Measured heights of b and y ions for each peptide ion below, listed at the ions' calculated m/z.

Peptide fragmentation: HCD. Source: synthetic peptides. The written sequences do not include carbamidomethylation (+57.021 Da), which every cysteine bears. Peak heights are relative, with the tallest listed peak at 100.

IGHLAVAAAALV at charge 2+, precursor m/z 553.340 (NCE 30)
118.09 10 y1
171.11 2 b2
231.17 36 y2
302.21 3 y3
308.17 3 b3
367.22 20 b8++
402.74 58 b9++
421.26 4 b4
438.26 15 b10++
492.29 7 b5
591.36 13 b6
662.40 14 b7
733.44 33 b8
804.47 70 b9
875.51 100 b10
988.59 6 b11

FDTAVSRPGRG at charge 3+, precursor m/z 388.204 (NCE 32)
263.10 9 b2
271.66 1 y5++
315.18 5 y6++
364.71 13 y7++
386.21 24 y4
400.23 25 y8++
450.75 100 y9++
508.27 75 y10++
629.35 2 y6
728.42 2 y7

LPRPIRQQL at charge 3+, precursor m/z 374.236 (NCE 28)
132.10 2 y1
367.25 2 b3
431.27 2 b7++
455.78 3 y7++
495.30 9 b8++
504.31 100 y8++
754.46 7 y6

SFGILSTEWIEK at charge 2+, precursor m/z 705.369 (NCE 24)
147.11 4 y1
235.11 21 b2
276.16 4 y2
292.13 47 b3
389.24 4 y3
405.21 32 b4
503.27 3 y8++
518.30 11 b5
559.81 1 y9++
575.32 8 y4
588.32 2 y10++
605.33 2 b6
661.85 3 y11++
704.36 7 y5
805.41 16 y6
892.44 70 y7
1005.53 100 y8
1021.50 1 b9
1118.61 8 y9
1175.63 44 y10
1263.63 1 b11

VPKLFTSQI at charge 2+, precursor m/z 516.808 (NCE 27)
132.10 52 y1
197.13 25 b2
260.16 21 y2
325.22 9 b3
343.72 4 b6++
347.19 10 y3
387.23 9 b7++
438.31 17 b4
448.24 8 y4
451.26 25 b8++
467.27 100 y8++
585.38 25 b5
595.31 8 y5
686.42 36 b6
708.39 7 y6
773.46 46 b7
836.49 39 y7
901.51 70 b8
933.54 89 y8

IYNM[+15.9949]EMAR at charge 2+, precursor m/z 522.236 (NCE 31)
175.12 9 y1
246.16 9 y2
277.15 18 b2
327.14 3 y5++
377.20 14 y3
384.16 9 y6++
391.20 6 b3
465.69 15 y7++
506.24 21 y4
653.27 23 y5
767.32 100 y6
930.38 42 y7

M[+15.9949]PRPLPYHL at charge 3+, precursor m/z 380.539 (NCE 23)
132.10 10 y1
201.10 10 b3++
249.63 17 b4++
265.14 31 y4++
269.16 30 y2
306.17 22 b5++
354.70 3 b6++
370.21 2 y6++
401.20 17 b3
432.22 16 y3
448.26 6 y7++
496.79 80 y8++
498.25 2 b4
504.76 3 b8++
529.28 100 y4
611.33 14 b5
642.36 3 y5
739.41 5 y6
871.45 6 b7

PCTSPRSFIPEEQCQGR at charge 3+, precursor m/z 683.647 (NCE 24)
232.14 2 y2
258.09 23 b2
359.14 4 b3
360.20 1 y3
446.17 3 b4
467.22 12 b8++
502.22 100 y8++
520.23 9 y4
523.76 63 b9++
558.76 3 y9++
572.28 6 b10++
636.81 9 b11++
648.29 9 y5
701.33 7 b12++
765.36 3 b13++
777.33 12 y6
802.39 9 y13++
845.90 14 y14++
896.43 74 y15++
906.37 7 y7
933.42 9 b8
976.44 37 y16++
1003.43 50 y8
1046.51 41 b9

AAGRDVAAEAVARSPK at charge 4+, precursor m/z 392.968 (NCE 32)
143.08 28 b2
147.11 9 y1
236.12 3 b5++
244.17 13 y2
279.67 4 y5++
285.65 5 b6++
321.17 4 b7++
329.21 18 y6++
331.20 7 y3
356.20 2 b4
364.72 34 y7++
429.25 20 y8++
464.76 24 y9++
471.23 18 b5
476.26 17 y14+++
487.30 13 y4
499.94 16 y15+++
500.28 28 y10++
549.82 2 y11++
558.34 100 y5
570.30 86 b6
607.33 1 y12++
641.34 43 b7
657.40 69 y6
712.37 7 b8
728.44 74 y7
841.42 18 b9
857.48 19 y8
928.52 6 y9
999.56 1 y10

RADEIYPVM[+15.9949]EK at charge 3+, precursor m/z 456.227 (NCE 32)
147.11 5 y1
276.16 2 y2
310.16 23 y5++
343.17 17 b3
391.69 2 y6++
423.19 17 y3
472.22 100 b4
522.26 12 y4
585.30 94 b5
619.31 70 y5
748.36 11 b6
782.38 8 y6

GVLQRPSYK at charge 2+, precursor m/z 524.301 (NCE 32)
147.11 32 y1
157.10 29 b2
270.18 11 b3
310.18 14 y2
389.71 11 y6++
446.26 100 y7++
494.26 25 y4
495.79 14 y8++
554.34 21 b5
650.36 29 y5
738.43 18 b7
778.42 64 y6
891.50 93 y7
901.49 29 b8

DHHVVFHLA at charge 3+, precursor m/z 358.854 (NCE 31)
195.58 9 b3++
203.14 16 y2
244.14 1 y4++
245.11 2 b4++
253.09 46 b2
293.67 1 y5++
294.65 4 b5++
340.20 21 y3
368.18 2 b6++
390.15 100 b3
411.73 2 y7++
436.71 5 b7++
487.27 14 y4
489.22 39 b4
586.33 7 y5
588.29 43 b5
735.36 25 b6

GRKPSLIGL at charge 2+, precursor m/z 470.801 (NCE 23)
132.10 4 y1
189.12 16 y2
214.13 1 b2
302.21 11 y3
320.20 8 b6++
342.22 4 b3
376.74 100 b7++
405.25 25 b8++
526.31 3 b5
599.38 3 y6
639.39 28 b6
727.47 2 y7
752.48 22 b7
809.50 6 b8

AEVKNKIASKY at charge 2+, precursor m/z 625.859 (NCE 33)
182.08 11 y1
201.09 100 b2
300.16 14 b3
310.18 33 y2
397.21 21 y3
428.25 5 b4
468.25 19 y4
476.28 29 y8++
525.82 70 y9++
535.32 99 b10++
542.29 18 b5
581.33 29 y5
590.34 13 y10++
670.39 15 b6
709.42 13 y6
783.47 25 b7
823.47 59 y7
854.51 34 b8
941.54 23 b9
951.56 41 y8
1050.63 20 y9